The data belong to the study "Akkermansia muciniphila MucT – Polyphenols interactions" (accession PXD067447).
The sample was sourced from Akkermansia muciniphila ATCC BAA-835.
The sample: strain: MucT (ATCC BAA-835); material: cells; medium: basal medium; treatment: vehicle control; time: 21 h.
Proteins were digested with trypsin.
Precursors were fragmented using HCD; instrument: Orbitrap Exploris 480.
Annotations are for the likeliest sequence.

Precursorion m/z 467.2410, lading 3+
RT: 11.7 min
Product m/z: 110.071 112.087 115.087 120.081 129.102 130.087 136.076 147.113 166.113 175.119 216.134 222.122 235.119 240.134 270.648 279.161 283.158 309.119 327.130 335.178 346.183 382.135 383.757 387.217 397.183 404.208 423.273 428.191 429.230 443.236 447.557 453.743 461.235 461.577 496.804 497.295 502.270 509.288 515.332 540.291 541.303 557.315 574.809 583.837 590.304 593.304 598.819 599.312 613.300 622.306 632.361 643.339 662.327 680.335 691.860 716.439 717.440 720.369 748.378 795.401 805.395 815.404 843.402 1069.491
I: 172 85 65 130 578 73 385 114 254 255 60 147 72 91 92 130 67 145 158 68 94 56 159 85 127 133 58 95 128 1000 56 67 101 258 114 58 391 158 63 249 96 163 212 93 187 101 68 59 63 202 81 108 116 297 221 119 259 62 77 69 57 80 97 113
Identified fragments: 175.119: y1 +R, 166.113: y2^2+ +R, 557.315: y4 +PE, 279.161: y4^2+, 404.208: y6^2+ +SY, 453.743: y7^2+ +V, 502.270: y8^2+ +P, 387.217: y9^3+ +R, 397.183: b3 +[Gln->pyro-Glu]-QER, 593.304: b5 +PV, 680.335: b6 +S, 843.402: b7 +Y, 1069.491: b9 +PE, 613.300: b10^2+ +R, 443.236: y3-NH3, 222.122: y3-NH3^2+, 540.291: y4-NH3, 270.648: y4-NH3^2+, 662.327: b6-H2O, 815.404: a7, 461.235: precursor-H2O^3+, 112.087: Imm-R-NH3, 136.076: Imm-Y
Assignment: [Gln->pyro-Glu]-QERPVSYPERR
Assignment confidence: 99%
Other contenders: none
Mods: cyclisation to pyroglutamate on the N-terminus
Theoretical neutral mass: 1398.7004 Da
Precursor error: +0.5 ppm
Cleavages seen: 8 of 10
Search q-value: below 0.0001
Organism: Akkermansia muciniphila
Order taken from the database: Q1-E2, P8-E9
Probable second peptide in the scan: EGGTFPGGGR/2 at m/z 467.72, with 346.183: y4, 590.304: y6, 748.378: y8, 805.395: y9